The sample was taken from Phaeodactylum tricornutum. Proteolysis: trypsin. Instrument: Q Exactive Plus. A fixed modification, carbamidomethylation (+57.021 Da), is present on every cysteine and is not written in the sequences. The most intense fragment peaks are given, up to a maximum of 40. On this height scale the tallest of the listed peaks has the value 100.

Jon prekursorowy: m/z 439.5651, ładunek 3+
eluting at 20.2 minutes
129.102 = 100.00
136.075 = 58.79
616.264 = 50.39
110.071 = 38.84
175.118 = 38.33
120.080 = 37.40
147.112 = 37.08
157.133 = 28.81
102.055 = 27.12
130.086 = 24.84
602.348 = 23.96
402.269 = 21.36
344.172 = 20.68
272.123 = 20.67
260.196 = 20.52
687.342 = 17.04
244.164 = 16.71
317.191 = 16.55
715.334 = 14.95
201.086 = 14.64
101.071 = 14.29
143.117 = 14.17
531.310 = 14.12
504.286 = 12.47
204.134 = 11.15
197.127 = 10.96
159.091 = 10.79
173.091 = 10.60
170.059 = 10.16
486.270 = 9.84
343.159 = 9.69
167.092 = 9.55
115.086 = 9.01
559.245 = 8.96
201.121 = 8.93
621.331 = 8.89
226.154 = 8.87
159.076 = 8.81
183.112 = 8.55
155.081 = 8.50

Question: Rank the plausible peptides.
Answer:
1) ASRDEGVAEAALK (confidence 99%)

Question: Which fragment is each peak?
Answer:
| m/z | ion |
|---|---|
| 129.102 | y1-H2O |
| 616.264 | b6 |
| 147.112 | y1 |
| 102.055 | imm E |
| 130.086 | y1-NH3 |
| 602.348 | y6 |
| 402.269 | y4 |
| 272.123 | AEA internal |
| 260.196 | y2 |
| 687.342 | a7 |
| 715.334 | b7 |
| 531.310 | y5 |
| 343.159 | AEAA internal |
| 559.245 | b5 |
| 159.076 | b2 |

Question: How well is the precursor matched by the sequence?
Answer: Expected m/z 439.5650; deviation +0.2 ppm.

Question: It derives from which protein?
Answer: B12-binding domain-containing protein (PTTT1_LOCUS54010, A0A8J9X9D2), residues 209 to 221.

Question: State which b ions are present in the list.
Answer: b2, b5, b6 and b7.

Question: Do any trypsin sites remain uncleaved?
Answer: 1, C-terminal to R3.